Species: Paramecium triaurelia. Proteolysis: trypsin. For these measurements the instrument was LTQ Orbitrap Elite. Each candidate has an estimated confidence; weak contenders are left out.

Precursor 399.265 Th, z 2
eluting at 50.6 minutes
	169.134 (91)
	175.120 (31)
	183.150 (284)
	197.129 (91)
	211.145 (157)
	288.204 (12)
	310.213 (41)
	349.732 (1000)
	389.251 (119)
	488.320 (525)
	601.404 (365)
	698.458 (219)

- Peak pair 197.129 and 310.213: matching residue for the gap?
  The match is leucine or isoleucine (L/I): gap 113.084, residue mass 113.084.

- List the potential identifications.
  #1 VPIVTLR | 0.99

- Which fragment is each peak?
  169.13 a2 | 175.12 y1 | 183.15 internal PI-CO | 197.13 b2 | 211.15 internal PI | 288.20 y2 | 310.21 b3 | 349.73 y6++ | 389.25 y3 | 488.32 y4 | 601.40 y5 | 698.46 y6